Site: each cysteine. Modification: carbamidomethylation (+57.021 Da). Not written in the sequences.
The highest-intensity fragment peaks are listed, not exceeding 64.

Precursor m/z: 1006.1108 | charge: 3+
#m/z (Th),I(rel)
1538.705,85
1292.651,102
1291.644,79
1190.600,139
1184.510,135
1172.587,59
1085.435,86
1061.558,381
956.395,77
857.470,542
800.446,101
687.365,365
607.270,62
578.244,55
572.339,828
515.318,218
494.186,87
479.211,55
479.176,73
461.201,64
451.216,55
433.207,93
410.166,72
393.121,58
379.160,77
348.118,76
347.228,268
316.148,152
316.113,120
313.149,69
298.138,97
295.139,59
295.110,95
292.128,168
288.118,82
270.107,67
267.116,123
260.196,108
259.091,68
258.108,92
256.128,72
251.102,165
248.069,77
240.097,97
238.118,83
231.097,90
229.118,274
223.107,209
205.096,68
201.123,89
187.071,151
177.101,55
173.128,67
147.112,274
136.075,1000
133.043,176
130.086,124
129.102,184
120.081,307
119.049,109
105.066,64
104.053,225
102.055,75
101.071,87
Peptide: LDSYQYGEEVMYSCTEGFGIDGPASIK (confidence 0.99)
Formula: C132H194N30O47S2; Monoisotopic mass: 3015.3154 Da; Cleavages seen: 19 of 26; Order not fixed by the main ion series: L1-D2, Y6-E8, M11-Y12, S13-C14, G17-F18, P23-A24
Explained peaks:
| m/z | ion |
|---|---|
| 101.071 | imm(Q) |
| 102.055 | imm(E) |
| 104.053 | imm(M) |
| 120.081 | imm(F) |
| 129.102 | y1-H2O |
| 130.086 | y1-NH3 |
| 133.043 | imm(C(cam)) |
| 136.075 | imm(Y) |
| 147.112 | y1 |
| 177.101 | int GF-CO |
| 187.071 | int GE |
| 201.123 | a2 |
| 205.096 | int GF |
| 223.107 | int SY-CO |
| 229.118 | b2 |
| 231.097 | int TE |
| 238.118 | int PAS-H2O |
| 248.069 | int SC |
| 251.102 | int SY |
| 256.128 | int PAS |
| 259.091 | int EE |
| 260.196 | y2 |
| 267.116 | int MY-CO |
| 270.107 | int DGP |
| 288.118 | int TEG |
| 292.128 | int YQ |
| 295.110 | int MY |
| 298.138 | b3-H2O |
| 313.149 | int GPAS |
| 316.113 | int GEE |
| 316.148 | b3 |
| 347.228 | y3 |
| 379.160 | int SYQ |
| 433.207 | int FGID |
| 451.216 | a4 |
| 461.201 | b4-H2O |
| 479.176 | int YGEE |
| 479.211 | b4 |
| 494.186 | int DSYQ |
| 515.318 | y5 |
| 572.339 | y6 |
| 607.270 | b5 |
| 687.365 | y7 |
| 800.446 | y8 |
| 857.470 | y9 |
| 956.395 | b8 |
| 1061.558 | y11 |
| 1085.435 | b9 |
| 1172.587 | y12-H2O |
| 1184.510 | b10 |
| 1190.600 | y12 |
| 1291.644 | y13 |
| 1292.651 | y13+i |
| 1538.705 | y15 |

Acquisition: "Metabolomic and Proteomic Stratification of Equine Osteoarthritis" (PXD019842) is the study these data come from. Origin (species): Equus caballus. The proteins had been digested by trypsin. Mass spectrometer: Q Exactive.